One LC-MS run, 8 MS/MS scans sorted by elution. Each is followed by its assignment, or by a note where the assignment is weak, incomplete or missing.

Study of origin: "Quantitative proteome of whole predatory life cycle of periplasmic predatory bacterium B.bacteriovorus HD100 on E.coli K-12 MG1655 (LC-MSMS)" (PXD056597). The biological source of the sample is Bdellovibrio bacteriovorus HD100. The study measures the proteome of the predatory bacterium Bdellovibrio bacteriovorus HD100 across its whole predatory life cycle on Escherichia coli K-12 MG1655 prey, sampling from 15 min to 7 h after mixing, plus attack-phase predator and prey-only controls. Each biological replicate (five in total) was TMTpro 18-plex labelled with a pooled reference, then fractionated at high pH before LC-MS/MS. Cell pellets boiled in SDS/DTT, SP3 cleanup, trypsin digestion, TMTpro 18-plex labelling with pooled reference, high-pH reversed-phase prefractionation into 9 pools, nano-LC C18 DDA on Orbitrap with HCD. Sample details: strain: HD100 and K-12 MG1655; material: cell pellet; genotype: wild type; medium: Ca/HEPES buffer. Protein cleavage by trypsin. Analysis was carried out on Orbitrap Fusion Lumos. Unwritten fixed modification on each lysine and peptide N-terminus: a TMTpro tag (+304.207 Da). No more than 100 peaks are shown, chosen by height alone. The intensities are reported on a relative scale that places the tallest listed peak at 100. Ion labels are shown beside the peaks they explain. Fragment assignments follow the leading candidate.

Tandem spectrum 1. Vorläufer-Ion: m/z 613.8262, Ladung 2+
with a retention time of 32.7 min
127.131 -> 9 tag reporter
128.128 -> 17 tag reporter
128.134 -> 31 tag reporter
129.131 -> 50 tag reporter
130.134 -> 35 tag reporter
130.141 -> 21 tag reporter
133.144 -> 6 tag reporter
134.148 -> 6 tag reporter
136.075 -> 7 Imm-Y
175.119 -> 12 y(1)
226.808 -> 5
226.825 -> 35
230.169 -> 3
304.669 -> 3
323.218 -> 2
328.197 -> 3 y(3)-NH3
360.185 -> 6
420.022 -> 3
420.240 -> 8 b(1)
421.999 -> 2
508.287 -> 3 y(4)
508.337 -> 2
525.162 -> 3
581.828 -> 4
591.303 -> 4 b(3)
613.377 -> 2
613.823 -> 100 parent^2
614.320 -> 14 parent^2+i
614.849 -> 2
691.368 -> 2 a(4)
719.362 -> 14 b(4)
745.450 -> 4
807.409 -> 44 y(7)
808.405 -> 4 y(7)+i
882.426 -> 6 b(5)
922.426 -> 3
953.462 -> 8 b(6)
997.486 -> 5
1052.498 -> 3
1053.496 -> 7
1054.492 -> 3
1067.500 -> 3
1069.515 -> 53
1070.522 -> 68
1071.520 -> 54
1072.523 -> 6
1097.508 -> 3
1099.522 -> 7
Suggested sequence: DGNQYAVR
How sure: probable, 95%
Mass error: +0.2 ppm | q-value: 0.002

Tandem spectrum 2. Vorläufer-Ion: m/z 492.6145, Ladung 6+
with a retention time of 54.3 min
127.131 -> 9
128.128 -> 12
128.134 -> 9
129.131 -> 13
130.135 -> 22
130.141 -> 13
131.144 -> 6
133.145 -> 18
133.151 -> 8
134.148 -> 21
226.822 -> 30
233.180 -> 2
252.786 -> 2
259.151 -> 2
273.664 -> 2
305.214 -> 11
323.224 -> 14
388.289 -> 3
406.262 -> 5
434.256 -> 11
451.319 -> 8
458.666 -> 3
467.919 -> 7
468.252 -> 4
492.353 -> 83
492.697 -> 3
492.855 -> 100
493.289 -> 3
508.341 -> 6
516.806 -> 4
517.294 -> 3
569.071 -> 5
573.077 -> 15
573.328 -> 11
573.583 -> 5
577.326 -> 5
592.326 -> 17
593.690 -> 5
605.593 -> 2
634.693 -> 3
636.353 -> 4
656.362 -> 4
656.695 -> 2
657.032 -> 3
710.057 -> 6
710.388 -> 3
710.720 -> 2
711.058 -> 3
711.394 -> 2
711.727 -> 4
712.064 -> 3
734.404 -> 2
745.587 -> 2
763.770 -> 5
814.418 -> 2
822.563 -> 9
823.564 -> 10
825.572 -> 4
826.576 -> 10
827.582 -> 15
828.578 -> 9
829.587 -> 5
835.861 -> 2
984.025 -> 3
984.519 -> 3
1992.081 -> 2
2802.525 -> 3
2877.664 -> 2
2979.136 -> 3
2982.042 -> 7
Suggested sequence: unidentified

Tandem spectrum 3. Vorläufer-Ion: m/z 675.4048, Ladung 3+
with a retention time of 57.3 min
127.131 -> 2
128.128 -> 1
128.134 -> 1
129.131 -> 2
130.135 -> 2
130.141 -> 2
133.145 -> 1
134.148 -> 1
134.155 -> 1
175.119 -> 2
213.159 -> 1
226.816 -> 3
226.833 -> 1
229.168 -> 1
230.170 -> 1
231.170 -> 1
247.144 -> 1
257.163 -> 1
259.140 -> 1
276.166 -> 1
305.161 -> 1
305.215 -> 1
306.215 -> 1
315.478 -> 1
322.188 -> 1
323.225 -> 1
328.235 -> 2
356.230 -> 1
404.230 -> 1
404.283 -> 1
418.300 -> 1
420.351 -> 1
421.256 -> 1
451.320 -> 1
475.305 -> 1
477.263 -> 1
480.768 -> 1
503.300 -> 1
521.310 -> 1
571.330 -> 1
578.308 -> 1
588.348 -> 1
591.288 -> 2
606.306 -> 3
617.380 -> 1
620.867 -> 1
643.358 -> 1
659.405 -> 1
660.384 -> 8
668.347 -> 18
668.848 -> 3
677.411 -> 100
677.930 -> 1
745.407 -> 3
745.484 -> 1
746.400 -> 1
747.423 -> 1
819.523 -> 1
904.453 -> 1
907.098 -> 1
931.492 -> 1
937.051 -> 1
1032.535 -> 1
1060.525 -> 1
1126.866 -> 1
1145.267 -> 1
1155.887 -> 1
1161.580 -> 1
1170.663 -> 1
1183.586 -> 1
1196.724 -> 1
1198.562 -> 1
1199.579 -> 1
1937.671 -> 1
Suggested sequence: unidentified

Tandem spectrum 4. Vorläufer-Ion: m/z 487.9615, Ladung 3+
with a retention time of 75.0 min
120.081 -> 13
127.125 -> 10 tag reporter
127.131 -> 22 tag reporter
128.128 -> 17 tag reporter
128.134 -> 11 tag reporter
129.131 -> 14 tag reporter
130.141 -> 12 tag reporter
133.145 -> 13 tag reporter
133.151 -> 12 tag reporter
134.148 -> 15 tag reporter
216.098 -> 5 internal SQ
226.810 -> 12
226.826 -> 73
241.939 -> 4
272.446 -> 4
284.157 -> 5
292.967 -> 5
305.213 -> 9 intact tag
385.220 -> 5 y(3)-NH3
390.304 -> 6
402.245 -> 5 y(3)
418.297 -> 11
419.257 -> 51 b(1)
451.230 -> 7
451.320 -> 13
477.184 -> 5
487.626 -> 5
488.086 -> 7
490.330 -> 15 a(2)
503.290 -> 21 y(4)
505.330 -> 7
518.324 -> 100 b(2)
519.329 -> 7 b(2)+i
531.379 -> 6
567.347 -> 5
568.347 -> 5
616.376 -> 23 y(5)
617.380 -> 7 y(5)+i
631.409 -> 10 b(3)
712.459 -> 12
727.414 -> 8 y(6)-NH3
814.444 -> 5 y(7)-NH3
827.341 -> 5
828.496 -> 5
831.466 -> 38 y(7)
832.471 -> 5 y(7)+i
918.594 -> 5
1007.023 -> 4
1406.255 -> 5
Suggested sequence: NVISQLTNIR
How sure: probable, 95%
Mass error: -0.6 ppm | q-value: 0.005

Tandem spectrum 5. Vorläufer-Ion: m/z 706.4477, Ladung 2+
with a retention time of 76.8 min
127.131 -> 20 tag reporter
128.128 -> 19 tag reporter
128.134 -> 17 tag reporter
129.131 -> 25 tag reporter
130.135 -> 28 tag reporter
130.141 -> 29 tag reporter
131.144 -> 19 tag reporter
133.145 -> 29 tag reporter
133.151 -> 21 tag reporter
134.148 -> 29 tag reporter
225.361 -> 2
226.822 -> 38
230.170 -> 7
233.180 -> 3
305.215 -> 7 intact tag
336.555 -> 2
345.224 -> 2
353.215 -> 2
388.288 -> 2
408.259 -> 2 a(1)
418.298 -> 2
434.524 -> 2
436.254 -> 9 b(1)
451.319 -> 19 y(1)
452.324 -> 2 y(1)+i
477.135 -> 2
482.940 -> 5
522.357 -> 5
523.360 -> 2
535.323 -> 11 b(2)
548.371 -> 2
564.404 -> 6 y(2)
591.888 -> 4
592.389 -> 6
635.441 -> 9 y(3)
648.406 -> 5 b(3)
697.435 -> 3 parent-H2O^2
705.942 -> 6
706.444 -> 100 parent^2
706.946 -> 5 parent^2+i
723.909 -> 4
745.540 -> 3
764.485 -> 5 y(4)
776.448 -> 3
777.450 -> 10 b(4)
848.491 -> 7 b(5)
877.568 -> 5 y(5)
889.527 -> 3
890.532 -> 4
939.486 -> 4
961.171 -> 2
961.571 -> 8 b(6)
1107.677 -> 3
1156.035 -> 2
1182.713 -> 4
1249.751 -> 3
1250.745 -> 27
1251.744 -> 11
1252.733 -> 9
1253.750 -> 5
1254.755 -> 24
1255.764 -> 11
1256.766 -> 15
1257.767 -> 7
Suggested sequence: MVIEALK
How sure: uncertain, 45%
Lower-ranked matches: MVIEAIK, uncertain, 45%
These differ only by I and L, which have the same mass.

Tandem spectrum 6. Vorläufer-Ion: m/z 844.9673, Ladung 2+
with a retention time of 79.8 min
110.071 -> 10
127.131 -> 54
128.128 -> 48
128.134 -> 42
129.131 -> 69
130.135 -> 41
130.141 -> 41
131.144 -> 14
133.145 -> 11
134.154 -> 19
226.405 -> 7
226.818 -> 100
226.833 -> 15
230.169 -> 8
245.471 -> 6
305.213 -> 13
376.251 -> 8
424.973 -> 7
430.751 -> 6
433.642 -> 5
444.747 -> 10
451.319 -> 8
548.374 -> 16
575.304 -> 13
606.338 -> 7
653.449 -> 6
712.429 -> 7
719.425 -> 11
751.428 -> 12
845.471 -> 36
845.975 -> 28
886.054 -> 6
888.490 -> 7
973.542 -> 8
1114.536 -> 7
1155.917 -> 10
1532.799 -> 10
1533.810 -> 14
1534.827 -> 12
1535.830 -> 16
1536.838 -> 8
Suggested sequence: not identified

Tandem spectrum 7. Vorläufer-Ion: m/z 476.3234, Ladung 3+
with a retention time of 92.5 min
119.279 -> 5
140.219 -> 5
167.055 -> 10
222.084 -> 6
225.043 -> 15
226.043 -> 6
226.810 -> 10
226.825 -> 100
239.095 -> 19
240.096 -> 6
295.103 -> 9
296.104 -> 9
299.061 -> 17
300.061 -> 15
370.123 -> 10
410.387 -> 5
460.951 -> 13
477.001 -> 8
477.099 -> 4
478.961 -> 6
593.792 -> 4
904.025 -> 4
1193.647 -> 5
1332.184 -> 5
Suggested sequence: none found

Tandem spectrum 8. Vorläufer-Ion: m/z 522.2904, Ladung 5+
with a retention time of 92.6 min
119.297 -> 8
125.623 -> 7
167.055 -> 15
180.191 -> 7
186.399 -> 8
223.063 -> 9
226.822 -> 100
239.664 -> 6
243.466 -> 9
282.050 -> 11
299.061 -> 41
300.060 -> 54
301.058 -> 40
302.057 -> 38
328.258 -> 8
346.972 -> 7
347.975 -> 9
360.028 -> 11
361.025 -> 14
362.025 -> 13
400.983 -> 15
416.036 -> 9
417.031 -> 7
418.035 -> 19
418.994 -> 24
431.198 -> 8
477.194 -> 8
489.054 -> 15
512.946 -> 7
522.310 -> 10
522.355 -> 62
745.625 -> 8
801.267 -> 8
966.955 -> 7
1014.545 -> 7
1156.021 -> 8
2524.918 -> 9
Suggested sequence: no reliable match